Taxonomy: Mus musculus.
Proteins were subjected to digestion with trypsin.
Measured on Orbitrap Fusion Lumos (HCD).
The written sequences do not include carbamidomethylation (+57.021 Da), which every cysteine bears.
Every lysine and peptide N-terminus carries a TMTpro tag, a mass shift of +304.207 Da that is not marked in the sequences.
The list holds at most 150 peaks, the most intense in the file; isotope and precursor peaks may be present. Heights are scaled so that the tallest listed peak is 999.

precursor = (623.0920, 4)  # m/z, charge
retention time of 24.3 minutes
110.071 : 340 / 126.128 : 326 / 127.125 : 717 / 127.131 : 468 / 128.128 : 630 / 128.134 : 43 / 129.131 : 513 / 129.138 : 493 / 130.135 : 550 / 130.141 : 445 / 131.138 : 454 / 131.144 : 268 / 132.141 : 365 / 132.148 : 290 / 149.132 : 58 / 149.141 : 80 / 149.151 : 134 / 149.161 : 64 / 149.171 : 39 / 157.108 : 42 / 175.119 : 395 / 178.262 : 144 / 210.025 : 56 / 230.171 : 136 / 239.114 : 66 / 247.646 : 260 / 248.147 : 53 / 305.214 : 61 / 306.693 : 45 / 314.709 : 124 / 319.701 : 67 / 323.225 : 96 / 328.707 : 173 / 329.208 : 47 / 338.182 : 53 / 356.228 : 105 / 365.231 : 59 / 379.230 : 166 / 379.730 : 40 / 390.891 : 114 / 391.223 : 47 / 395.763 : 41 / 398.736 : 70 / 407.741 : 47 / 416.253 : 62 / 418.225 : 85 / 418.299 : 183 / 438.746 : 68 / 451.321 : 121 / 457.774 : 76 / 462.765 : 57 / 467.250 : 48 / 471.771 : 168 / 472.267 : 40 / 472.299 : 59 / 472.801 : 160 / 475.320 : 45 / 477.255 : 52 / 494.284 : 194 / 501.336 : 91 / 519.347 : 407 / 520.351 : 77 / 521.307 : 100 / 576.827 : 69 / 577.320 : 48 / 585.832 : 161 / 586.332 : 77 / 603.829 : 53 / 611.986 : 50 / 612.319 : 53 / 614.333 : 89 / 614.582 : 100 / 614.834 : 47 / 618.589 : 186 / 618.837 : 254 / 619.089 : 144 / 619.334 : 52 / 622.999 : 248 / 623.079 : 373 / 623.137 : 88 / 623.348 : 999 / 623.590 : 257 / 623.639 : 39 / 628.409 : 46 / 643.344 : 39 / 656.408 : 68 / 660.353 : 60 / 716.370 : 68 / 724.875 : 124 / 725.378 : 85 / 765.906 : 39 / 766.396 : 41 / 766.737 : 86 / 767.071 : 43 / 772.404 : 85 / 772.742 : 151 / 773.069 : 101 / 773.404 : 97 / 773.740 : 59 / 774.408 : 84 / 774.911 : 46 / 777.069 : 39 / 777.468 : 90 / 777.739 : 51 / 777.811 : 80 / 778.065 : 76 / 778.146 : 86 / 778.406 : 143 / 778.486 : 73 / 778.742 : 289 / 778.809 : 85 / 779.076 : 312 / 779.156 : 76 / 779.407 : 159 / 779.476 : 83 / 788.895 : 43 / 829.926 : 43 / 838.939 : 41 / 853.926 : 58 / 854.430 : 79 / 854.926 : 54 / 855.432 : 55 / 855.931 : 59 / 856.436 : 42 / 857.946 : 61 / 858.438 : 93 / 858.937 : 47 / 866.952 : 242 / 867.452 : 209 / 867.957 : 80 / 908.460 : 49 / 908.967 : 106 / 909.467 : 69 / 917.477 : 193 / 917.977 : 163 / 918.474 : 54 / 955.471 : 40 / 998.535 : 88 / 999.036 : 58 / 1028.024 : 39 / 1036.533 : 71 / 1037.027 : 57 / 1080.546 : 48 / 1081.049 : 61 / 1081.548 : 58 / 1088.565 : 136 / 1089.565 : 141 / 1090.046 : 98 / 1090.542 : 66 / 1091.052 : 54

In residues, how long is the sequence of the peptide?
Peptide length = 15 residues.

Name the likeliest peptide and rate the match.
{"ITHTGQVYDEKDYRR": "99%"}

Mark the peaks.
175.119 is y1 +R, 494.284 is y3 +YR, 247.646 is y3++, 585.832 is y6++ +EKD, 390.891 is y6+++, 643.344 is y7++ +D, 866.952 is y11++, 917.477 is y12++ +T, 611.986 is y12+++, 1036.533 is y14++ +TH, 418.299 is b1 +I, 519.347 is b2 +T, 656.408 is b3 +H, 328.707 is b3++, 379.230 is b4++ +T, 407.741 is b5++ +G, 471.771 is b6++ +Q, 521.307 is b7++ +V, 660.353 is b9++ +YD, 724.875 is b10++ +E, 998.535 is b12++ +KD, 157.108 is y1-H2O, 477.255 is y3-NH3, 576.827 is y6-H2O++, 577.320 is y6-NH3++, 829.926 is y10-NH3++, 857.946 is y11-H2O++, 858.438 is y11-NH3++, 908.967 is y12-NH3++, 1028.024 is y14-NH3++, 501.336 is b2-H2O, 319.701 is b3-H2O++, 398.736 is b5-H2O++, 462.765 is b6-H2O++, 628.409 is a3, 618.589 is parent-H2O++++, 618.837 is parent-NH3++++, 239.114 is internal TH, 110.071 is immonium H, 305.214 is cleaved tag, 126.128 is reporter ion, 127.125 is reporter ion, 127.131 is reporter ion, 128.128 is reporter ion, 128.134 is reporter ion, 129.131 is reporter ion, 129.138 is reporter ion, 130.135 is reporter ion, 130.141 is reporter ion, 131.138 is reporter ion, 131.144 is reporter ion, 132.141 is reporter ion, 132.148 is reporter ion, 248.147 is y3++ M+1, 329.208 is b3++ M+1, 379.730 is b4++ M+1, 391.223 is y6+++ M+1, 520.351 is b2 M+1, 586.332 is y6++ M+1, 612.319 is y12+++ M+1, 619.089 is parent-NH3++++ M+1, 619.334 is parent-NH3++++ M+2, 725.378 is b10++ M+1, 858.937 is y11-NH3++ M+1, 867.452 is y11++ M+1, 867.957 is y11++ M+2, 909.467 is y12-NH3++ M+1, 917.977 is y12++ M+1, 918.474 is y12++ M+2, 999.036 is b12++ M+1, 1037.027 is y14++ M+1

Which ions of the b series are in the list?
b1, b2, b3, b4, b5, b6, b7, b9, b10 and b12.

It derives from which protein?
NADH dehydrogenase [ubiquinone] iron-sulfur protein 6, mitochondrial (Ndufs6, P52503), residues 31 to 45.

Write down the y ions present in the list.
y1, y3, y6, y7, y11, y12 and y14.

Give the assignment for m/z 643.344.
The signal at m/z 643.344 corresponds to y7++, namely the last 7 residues (DEKDYRR), charge 2+.